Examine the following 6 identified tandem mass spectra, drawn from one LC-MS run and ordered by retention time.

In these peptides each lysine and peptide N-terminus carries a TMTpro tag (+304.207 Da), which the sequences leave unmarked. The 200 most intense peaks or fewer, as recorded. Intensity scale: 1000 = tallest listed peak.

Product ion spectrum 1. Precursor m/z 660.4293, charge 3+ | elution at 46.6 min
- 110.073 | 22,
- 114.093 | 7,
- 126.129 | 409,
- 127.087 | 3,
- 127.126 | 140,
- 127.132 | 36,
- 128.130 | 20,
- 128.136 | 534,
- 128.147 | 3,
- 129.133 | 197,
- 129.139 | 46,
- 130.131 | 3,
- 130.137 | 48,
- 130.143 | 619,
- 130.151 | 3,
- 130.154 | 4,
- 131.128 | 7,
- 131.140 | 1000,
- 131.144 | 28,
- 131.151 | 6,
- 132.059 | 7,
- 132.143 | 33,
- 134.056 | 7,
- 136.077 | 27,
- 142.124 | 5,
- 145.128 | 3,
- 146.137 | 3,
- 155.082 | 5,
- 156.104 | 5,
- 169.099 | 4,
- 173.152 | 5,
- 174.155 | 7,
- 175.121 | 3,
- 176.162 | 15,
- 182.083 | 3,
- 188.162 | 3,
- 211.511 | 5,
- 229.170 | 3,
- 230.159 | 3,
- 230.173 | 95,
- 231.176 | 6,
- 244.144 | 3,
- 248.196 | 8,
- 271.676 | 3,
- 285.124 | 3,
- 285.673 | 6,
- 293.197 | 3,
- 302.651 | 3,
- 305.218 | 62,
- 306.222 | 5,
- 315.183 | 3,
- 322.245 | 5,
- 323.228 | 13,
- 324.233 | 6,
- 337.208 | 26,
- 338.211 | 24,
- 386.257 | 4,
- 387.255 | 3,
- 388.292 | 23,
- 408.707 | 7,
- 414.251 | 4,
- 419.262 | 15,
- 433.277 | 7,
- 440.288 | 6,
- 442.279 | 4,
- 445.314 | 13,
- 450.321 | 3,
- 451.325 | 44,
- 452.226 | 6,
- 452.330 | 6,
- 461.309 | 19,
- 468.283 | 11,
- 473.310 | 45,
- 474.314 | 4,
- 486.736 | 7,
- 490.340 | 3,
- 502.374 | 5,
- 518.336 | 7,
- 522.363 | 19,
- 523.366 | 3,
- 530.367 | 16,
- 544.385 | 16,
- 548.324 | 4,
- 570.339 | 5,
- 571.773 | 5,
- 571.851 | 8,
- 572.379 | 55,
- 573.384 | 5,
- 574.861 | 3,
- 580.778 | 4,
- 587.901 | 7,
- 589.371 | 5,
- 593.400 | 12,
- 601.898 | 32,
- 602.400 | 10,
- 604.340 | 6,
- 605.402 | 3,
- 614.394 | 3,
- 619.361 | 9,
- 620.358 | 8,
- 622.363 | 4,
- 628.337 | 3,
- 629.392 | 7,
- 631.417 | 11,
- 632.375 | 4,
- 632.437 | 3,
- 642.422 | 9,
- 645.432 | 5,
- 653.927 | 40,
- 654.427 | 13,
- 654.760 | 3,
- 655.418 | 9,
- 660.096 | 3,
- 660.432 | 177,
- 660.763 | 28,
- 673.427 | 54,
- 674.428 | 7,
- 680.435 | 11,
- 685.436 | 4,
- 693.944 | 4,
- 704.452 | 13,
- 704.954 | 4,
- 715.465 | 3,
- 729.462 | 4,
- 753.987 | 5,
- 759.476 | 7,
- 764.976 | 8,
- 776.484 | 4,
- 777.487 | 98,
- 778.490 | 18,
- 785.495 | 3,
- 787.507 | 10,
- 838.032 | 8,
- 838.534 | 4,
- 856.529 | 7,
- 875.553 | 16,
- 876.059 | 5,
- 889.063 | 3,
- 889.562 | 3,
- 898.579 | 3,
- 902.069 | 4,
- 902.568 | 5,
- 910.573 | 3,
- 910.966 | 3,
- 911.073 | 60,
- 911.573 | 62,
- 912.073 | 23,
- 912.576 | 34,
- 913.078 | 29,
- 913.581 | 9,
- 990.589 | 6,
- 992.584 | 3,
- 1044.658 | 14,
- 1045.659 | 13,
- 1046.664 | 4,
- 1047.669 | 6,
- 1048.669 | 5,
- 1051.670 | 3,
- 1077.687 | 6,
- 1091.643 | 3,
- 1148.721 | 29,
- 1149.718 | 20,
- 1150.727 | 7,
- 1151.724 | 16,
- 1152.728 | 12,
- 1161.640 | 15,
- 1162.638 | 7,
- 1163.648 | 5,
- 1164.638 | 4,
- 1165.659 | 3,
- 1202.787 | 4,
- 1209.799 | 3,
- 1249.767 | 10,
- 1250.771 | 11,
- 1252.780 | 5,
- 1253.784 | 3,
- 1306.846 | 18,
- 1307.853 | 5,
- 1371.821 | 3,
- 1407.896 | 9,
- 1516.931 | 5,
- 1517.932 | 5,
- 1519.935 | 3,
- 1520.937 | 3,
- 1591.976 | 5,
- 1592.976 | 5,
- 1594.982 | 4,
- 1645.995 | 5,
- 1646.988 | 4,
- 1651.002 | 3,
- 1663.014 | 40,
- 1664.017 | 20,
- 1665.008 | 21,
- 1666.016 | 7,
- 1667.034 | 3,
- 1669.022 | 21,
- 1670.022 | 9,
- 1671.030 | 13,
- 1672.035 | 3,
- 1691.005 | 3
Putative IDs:
- PAVTPKPSAAK, probability 99%
Mass error: +13.3 ppm
Labelled peaks:
reporter ion: 126.129
reporter ion: 127.126
reporter ion: 127.132
reporter ion: 128.130
reporter ion: 128.136
reporter ion: 129.133
reporter ion: 129.139
reporter ion: 130.131
reporter ion: 130.137
reporter ion: 130.143
reporter ion: 131.140
reporter ion: 131.144
reporter ion: 131.151
reporter ion: 132.143
cleaved tag: 305.218
cleaved tag 13C: 306.222
a2: 445.314
y1: 451.325
y1 13C: 452.330
b2: 473.310
b2 13C: 474.314
y2: 522.363
y2 13C: 523.366
a3: 544.385
b3: 572.379
b3 13C: 573.384
y3: 593.400
b6++: 601.898
b6++ 13C: 602.400
y6++: 605.402
int(TPK): 631.417
a4: 645.432
y7++: 653.927
y7++ 13C: 654.427
b4-H2O: 655.418
b4: 673.427
b4 13C: 674.428
y4: 680.435
b8++: 693.944
y8++: 704.452
y8++ 13C: 704.954
b9++: 729.462
y9++: 753.987
y5-H2O: 759.476
b10++: 764.976
y5: 777.487
y5 13C: 778.490
int(PKPSA): 785.495
int(PKPSAA): 856.529
b6: 1202.787
y6: 1209.799
y7: 1306.846
y7 13C: 1307.853
y8: 1407.896

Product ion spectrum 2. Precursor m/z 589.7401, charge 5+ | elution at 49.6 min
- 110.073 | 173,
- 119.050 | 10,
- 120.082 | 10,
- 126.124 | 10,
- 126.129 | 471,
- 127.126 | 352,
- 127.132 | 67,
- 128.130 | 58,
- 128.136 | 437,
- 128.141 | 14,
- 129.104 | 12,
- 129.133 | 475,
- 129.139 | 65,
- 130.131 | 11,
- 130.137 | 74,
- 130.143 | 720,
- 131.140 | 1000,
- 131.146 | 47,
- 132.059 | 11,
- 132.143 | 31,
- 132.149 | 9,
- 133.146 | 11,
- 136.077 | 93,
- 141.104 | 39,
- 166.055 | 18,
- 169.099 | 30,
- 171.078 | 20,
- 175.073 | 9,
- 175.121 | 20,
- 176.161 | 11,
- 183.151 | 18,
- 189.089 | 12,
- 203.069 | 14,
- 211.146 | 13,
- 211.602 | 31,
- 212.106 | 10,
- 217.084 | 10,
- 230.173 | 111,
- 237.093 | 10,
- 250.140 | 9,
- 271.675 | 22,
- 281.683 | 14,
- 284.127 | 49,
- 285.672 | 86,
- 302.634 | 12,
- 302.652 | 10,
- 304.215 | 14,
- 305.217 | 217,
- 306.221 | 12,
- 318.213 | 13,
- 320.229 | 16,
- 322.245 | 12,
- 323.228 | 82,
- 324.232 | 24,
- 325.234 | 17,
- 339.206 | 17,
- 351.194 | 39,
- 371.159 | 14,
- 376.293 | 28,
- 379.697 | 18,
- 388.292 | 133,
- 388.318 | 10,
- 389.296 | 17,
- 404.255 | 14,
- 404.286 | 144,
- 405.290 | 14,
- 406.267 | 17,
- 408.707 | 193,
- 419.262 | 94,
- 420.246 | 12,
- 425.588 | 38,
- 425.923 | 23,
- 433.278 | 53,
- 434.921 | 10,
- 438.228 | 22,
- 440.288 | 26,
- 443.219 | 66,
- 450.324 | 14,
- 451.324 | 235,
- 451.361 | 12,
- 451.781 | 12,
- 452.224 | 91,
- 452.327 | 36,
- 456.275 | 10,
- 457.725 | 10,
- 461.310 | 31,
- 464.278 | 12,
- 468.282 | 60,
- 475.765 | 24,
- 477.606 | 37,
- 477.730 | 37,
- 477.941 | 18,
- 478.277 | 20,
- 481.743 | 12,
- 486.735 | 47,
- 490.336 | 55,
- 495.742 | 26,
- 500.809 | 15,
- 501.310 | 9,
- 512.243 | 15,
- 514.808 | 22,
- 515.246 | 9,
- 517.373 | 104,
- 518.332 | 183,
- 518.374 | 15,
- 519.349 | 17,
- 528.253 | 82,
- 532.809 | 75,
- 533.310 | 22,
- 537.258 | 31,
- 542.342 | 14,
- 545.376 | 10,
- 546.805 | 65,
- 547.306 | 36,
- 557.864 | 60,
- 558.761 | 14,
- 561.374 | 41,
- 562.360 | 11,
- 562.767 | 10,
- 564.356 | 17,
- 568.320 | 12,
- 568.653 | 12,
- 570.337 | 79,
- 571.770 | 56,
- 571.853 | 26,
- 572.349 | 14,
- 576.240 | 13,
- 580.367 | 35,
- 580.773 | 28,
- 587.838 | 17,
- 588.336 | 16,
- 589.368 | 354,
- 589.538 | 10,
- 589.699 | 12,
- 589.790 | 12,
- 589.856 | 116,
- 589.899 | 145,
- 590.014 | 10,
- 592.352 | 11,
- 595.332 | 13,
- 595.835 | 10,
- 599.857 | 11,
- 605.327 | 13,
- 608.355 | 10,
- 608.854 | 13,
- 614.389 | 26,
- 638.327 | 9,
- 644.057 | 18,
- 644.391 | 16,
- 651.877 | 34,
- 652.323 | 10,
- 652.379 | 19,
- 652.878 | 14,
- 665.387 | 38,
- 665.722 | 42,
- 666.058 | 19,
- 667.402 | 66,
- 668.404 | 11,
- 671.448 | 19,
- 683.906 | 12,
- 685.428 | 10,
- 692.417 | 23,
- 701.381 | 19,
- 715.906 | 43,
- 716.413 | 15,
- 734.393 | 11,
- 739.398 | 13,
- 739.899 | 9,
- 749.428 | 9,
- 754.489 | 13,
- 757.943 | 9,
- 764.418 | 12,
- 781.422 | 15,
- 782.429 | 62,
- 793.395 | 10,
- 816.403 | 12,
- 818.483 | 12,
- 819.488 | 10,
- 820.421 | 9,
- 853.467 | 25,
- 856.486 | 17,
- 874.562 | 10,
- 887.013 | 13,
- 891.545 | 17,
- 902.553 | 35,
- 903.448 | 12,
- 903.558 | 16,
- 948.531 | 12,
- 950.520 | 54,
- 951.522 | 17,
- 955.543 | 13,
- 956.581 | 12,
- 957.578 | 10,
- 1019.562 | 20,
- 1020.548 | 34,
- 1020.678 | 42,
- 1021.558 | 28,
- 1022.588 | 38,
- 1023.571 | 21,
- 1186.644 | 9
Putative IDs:
- VLPGM(+15.99)HHPIQMKPADSEK via the M+1 peak, probability 95%
Source protein: CUGBP Elav-like family member 1 (Celf1, P28659); Protein positions: 84-101; Species: Mus musculus
Labelled peaks:
Imm-H: 110.073
reporter ion: 126.124
reporter ion: 126.129
reporter ion: 127.126
reporter ion: 127.132
reporter ion: 128.130
reporter ion: 128.136
reporter ion: 128.141
reporter ion: 129.133
reporter ion: 129.139
reporter ion: 130.131
reporter ion: 130.137
reporter ion: 130.143
reporter ion: 131.140
reporter ion: 131.146
reporter ion: 132.143
reporter ion: 132.149
reporter ion: 133.146
y2-H2O++: 281.683
int(PAD): 284.127
cleaved tag: 305.217
cleaved tag 13C: 306.221
int(PIQ): 339.206
int(PADS): 371.159
a1: 376.293
b1: 404.286
b1 13C: 405.290
b9+++: 434.921
y1: 451.324
y6++: 475.765
b10+++: 477.606
b10+++ 13C: 477.941
b6++: 478.277
b2: 517.373
b2 13C: 518.374
b7++: 546.805
b7++ 13C: 547.306
y2-H2O: 562.360
int(PGM(+15.99)HH): 576.240
y2: 580.367
prec^5: 589.538
b8++: 595.332
b8++ 13C: 595.835
b9++: 651.877
b9++ 13C: 652.379
b9++ 13C2: 652.878
b12+++: 665.387
b12+++ 13C: 665.722
b12+++ 13C2: 666.058
y3: 667.402
y3 13C: 668.404
b4: 671.448
int(QMK): 692.417
b10++: 715.906
b10++ 13C: 716.413
b5-CH4SO: 754.489
y4-H2O: 764.418
b11++: 781.422
y4: 782.429
b5: 818.483
b5 13C: 819.488
y5: 853.467
b6-CH4SO: 891.545
int(PIQMK): 902.553
int(PIQMK) 13C: 903.558
y6: 950.520
y6 13C: 951.522
b6: 955.543

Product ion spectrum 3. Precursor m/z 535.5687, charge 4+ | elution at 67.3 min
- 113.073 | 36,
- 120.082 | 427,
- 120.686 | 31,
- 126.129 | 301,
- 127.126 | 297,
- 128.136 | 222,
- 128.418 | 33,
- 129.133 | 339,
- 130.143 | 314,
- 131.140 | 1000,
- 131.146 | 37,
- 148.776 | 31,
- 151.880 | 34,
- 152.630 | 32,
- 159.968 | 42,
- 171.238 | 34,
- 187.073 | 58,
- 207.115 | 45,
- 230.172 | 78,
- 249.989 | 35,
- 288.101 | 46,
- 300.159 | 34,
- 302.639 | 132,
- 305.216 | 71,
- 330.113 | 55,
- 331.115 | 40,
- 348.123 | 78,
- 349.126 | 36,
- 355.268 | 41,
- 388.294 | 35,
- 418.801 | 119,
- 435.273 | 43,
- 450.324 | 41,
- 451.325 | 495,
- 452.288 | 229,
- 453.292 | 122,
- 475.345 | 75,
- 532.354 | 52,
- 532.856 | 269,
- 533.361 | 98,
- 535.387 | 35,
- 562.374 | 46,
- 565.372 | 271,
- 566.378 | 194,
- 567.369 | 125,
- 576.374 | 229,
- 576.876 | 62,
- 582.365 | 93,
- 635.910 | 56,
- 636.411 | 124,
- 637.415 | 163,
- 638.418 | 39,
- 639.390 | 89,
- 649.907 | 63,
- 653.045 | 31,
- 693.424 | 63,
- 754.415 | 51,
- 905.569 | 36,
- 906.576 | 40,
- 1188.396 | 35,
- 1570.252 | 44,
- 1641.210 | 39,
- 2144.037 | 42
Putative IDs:
- KVLDSFSN(+0.98)GMK, probability 90%
Mass error: +10.7 ppm; Source protein: Hemoglobin subunit beta (HBB, P02070); Protein positions: 65-75; Species: Bos taurus
Labelled peaks:
Imm-F: 120.082
reporter ion: 126.129
reporter ion: 127.126
reporter ion: 128.136
reporter ion: 129.133
reporter ion: 130.143
reporter ion: 131.140
reporter ion: 131.146
cleaved tag: 305.216
b2++: 418.801
y1: 451.325
b3++: 475.345
b4++: 532.856
b4++ 13C: 533.361
b5-H2O++: 567.369
b5++: 576.374
b5++ 13C: 576.876
y2: 582.365
y3: 639.390
b6++: 649.907
b7++: 693.424
y4: 754.415

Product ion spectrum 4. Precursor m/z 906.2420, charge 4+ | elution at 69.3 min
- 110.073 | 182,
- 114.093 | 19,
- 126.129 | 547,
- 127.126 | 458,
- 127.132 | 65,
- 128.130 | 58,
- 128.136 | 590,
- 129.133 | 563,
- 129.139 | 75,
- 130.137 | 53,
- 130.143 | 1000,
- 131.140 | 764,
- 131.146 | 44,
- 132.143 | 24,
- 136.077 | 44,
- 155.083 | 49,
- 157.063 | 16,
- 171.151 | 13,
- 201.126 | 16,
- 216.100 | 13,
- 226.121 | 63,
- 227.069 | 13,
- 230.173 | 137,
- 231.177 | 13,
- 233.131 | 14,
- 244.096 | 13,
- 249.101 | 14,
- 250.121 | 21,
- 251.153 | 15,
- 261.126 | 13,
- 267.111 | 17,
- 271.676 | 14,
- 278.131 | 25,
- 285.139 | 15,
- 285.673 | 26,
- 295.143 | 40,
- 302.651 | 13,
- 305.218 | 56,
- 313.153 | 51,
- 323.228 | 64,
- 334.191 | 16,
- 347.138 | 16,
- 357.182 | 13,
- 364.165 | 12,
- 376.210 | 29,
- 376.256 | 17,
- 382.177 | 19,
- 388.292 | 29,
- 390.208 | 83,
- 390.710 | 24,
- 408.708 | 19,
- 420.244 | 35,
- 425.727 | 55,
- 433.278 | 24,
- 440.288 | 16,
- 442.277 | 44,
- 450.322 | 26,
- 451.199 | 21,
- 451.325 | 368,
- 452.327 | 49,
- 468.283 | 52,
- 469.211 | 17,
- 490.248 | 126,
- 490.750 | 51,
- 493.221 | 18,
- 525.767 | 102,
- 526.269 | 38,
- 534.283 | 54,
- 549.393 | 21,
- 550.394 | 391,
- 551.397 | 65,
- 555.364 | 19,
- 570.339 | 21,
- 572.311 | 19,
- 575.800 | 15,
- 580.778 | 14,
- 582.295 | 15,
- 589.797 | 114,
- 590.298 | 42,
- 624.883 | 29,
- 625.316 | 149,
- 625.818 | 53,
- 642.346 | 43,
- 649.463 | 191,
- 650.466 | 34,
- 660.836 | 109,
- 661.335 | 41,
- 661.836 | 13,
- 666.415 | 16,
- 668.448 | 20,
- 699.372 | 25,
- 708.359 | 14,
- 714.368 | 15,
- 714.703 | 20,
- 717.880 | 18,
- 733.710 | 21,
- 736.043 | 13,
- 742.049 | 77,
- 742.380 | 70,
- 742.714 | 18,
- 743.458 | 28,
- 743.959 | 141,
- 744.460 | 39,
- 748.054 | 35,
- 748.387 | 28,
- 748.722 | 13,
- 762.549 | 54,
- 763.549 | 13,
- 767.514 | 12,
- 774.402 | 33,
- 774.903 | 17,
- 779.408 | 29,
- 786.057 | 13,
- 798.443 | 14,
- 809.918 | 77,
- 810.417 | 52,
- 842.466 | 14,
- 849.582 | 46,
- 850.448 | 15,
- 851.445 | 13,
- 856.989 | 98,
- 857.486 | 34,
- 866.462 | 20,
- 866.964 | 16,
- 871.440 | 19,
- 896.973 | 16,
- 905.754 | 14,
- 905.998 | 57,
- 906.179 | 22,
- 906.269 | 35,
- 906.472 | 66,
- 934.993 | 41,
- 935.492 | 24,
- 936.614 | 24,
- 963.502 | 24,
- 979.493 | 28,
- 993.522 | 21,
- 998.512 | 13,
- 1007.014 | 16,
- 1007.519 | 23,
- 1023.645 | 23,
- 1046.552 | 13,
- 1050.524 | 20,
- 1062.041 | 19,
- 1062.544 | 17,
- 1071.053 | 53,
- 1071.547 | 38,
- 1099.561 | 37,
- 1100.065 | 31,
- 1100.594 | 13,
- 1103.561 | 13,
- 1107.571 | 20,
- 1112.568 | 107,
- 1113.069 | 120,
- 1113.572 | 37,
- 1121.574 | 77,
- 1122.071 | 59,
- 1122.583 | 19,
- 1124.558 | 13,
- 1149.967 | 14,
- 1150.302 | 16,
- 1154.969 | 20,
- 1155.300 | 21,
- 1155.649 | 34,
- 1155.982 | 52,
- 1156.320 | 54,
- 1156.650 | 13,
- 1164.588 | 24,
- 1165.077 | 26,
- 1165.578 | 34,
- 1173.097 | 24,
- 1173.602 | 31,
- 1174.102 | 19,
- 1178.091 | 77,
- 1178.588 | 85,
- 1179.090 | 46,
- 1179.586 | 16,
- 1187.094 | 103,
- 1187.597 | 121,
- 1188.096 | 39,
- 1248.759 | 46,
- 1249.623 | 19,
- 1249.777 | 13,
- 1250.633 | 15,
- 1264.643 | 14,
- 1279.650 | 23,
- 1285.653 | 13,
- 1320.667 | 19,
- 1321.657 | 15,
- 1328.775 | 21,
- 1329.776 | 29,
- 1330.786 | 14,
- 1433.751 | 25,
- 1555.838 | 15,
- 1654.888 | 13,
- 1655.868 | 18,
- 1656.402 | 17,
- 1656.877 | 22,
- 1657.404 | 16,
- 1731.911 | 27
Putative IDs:
- YSSHAEAQAAINALHGSQTMPGASSSLVVK via the M+1 peak, probability 99%
Source protein: CUGBP Elav-like family member 4 (Celf4, Q7TSY6); Protein positions: 199-228; Species: Mus musculus
Labelled peaks:
Imm-H: 110.073
reporter ion: 126.129
reporter ion: 127.126
reporter ion: 127.132
reporter ion: 128.130
reporter ion: 128.136
reporter ion: 129.133
reporter ion: 129.139
reporter ion: 130.137
reporter ion: 130.143
reporter ion: 131.140
reporter ion: 131.146
reporter ion: 132.143
Imm-Y: 136.077
int(PG): 155.083
int(SL): 201.126
int(SQ): 216.100
int(PGA): 226.121
int(LH): 251.153
cleaved tag: 305.218
int(PGAS): 313.153
b4++: 390.208
b4++ 13C: 390.710
b5++: 425.727
a1: 440.288
y1: 451.325
y1 13C: 452.327
b1: 468.283
b6++: 490.248
b6++ 13C: 490.750
b7++: 525.767
b7++ 13C: 526.269
y2: 550.394
y2 13C: 551.397
b8++: 589.797
b8++ 13C: 590.298
y10++: 624.883
b9++: 625.316
b9++ 13C: 625.818
b3: 642.346
y3: 649.463
y3 13C: 650.466
b10++: 660.836
b10++ 13C: 661.335
b10++ 13C2: 661.836
b18+++: 714.368
b18+++ 13C: 714.703
b19+++: 748.054
b19+++ 13C: 748.387
b19+++ 13C2: 748.722
y4: 762.549
y4 13C: 763.549
b12++: 774.402
b12++ 13C: 774.903
b4: 779.408
b13++: 809.918
b13++ 13C: 810.417
y5: 849.582
b5: 850.448
b5 13C: 851.445
b14++: 866.462
b14++ 13C: 866.964
b15++: 934.993
b15++ 13C: 935.492
y6: 936.614
b16++: 963.502
b6: 979.493
b17-NH3++: 998.512
b17++: 1007.014
b17++ 13C: 1007.519
y7: 1023.645
b7: 1050.524
b18-H2O++: 1062.041
b18-H2O++ 13C: 1062.544
b18++: 1071.053
b18++ 13C: 1071.547
b19-H2O++: 1112.568
b19-H2O++ 13C: 1113.069
b19-H2O++ 13C2: 1113.572
b19++: 1121.574
b19++ 13C: 1122.071
b20-H2O++: 1178.091
b20-H2O++ 13C: 1178.588
b20-H2O++ 13C2: 1179.090
b20-H2O++ 13C3: 1179.586
b20++: 1187.094
b20++ 13C: 1187.597
b20++ 13C2: 1188.096
y10: 1248.759
b9: 1249.623
b9 13C: 1250.633
b10: 1320.667
b11: 1433.751
b14: 1731.911

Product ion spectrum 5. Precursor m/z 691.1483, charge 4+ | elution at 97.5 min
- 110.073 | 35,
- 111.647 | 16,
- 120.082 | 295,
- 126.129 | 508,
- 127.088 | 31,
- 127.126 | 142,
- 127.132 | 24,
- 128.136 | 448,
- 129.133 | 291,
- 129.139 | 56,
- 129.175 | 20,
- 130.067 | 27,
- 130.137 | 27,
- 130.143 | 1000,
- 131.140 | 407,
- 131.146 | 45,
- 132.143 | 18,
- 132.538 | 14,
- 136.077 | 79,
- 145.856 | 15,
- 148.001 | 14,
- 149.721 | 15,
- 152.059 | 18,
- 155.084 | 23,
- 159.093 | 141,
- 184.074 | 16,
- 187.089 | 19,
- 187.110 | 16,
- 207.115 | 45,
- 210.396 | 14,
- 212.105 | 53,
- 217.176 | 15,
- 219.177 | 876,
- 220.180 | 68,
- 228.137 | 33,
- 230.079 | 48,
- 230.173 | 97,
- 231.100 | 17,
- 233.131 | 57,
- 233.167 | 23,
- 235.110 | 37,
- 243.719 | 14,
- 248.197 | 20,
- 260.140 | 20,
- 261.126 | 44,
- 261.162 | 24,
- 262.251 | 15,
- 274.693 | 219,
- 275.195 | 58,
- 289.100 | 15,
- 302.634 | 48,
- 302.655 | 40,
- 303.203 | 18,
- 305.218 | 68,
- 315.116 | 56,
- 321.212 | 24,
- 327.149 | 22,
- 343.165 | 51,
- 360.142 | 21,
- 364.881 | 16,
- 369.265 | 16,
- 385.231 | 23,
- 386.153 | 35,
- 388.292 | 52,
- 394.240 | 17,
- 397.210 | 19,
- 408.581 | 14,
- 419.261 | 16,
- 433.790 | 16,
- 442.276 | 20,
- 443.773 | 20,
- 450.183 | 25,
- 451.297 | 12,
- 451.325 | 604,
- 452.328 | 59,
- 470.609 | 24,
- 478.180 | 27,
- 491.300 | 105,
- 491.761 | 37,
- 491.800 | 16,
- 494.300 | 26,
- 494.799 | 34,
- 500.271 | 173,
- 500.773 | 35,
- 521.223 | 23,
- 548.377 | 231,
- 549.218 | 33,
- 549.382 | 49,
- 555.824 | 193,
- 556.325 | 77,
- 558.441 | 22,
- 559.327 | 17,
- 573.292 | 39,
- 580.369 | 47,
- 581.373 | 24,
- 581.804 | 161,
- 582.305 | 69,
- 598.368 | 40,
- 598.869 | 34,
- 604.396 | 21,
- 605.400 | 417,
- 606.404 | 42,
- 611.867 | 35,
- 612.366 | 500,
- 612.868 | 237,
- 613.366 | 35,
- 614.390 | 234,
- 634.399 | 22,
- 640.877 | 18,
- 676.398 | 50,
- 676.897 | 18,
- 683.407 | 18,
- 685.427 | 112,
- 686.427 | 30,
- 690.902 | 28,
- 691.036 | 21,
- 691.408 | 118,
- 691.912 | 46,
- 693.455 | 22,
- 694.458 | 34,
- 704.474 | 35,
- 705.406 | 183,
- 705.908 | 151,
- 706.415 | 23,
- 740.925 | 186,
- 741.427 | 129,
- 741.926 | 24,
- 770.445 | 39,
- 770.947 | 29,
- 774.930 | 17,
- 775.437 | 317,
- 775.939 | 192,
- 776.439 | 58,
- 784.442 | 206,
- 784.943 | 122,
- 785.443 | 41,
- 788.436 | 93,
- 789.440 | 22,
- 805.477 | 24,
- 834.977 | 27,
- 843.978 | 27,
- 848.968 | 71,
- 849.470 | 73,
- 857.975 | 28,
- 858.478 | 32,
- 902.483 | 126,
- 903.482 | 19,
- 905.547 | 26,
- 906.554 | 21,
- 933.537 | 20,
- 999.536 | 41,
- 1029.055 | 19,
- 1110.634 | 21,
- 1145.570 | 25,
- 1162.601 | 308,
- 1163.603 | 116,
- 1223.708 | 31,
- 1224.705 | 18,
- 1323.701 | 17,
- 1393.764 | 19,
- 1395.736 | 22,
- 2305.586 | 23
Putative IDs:
- KEDELWASFLNDVGPK via the M+1 peak, probability 99%
Source protein: Craniofacial development protein 1 (Cfdp1, O88271); Protein positions: 105-120; Species: Mus musculus
Labelled peaks:
Imm-F: 120.082
reporter ion: 126.129
int(GP-CO): 127.088
reporter ion: 127.126
reporter ion: 127.132
reporter ion: 128.136
reporter ion: 129.133
reporter ion: 129.139
reporter ion: 130.137
reporter ion: 130.143
reporter ion: 131.140
reporter ion: 131.146
reporter ion: 132.143
int(GP): 155.084
Imm-W: 159.093
int(SF-CO): 207.115
int(LN): 228.137
int(ND): 230.079
int(FL-CO): 233.167
int(SF): 235.110
int(FL): 261.162
y2++: 274.693
y2++ 13C: 275.195
y3++: 303.203
cleaved tag: 305.218
int(LND): 343.165
b1++: 369.265
b2++: 433.790
y1: 451.325
y1 13C: 452.328
b3++: 491.300
b3++ 13C: 491.800
y2: 548.377
y2 13C: 549.382
b4++: 555.824
b4++ 13C: 556.325
y3: 605.400
y3 13C: 606.404
b5++: 612.366
b5++ 13C: 612.868
b5++ 13C2: 613.366
y4: 704.474
b6++: 705.406
b6++ 13C: 705.908
b6++ 13C2: 706.415
b7++: 740.925
b7++ 13C: 741.427
b7++ 13C2: 741.926
b8-H2O++: 775.437
b8-H2O++ 13C: 775.939
b8-H2O++ 13C2: 776.439
b8++: 784.442
b8++ 13C: 784.943
b8++ 13C2: 785.443
b9-H2O++: 848.968
b9-H2O++ 13C: 849.470
b9++: 857.975
b9++ 13C: 858.478
y6: 933.537
b12++: 1029.055
b4: 1110.634

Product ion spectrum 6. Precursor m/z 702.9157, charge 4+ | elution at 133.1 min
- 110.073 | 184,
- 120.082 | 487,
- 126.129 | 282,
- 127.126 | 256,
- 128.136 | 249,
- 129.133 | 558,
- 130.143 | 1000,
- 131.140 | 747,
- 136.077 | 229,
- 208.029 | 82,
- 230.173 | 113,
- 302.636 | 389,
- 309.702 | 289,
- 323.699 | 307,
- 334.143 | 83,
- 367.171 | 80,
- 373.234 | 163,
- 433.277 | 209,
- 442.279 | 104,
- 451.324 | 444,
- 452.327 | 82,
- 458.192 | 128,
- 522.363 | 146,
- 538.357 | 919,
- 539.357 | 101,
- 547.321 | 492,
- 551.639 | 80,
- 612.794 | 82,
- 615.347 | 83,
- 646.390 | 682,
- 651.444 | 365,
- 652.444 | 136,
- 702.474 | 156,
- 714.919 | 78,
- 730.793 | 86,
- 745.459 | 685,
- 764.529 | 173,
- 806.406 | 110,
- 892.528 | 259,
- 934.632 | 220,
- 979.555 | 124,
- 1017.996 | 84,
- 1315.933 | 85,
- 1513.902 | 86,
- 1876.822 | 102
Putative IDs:
- QNVVFSSETYSTLIGLLLSK via the M+1 peak, probability 99%
Source protein: Leucine-rich PPR motif-containing protein, mitochondrial (Lrpprc, Q6PB66); Protein positions: 1060-1079; Species: Mus musculus
Labelled peaks:
Imm-F: 120.082
reporter ion: 126.129
reporter ion: 127.126
reporter ion: 128.136
reporter ion: 129.133
reporter ion: 130.143
reporter ion: 131.140
Imm-Y: 136.077
b1: 433.277
y1: 451.324
y1 13C: 452.327
y2: 538.357
y2 13C: 539.357
b2: 547.321
b3: 646.390
y3: 651.444
y3 13C: 652.444
b4: 745.459
y4: 764.529
b5: 892.528
y6: 934.632
b6: 979.555

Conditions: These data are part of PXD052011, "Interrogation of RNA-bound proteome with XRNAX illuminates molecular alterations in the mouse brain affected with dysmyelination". Derived from Mus musculus. Recorded for this sample: material: whole brain. Proteins were subjected to digestion with trypsin. For these measurements the instrument was Q Exactive HF-X and fragmentation was done by HCD.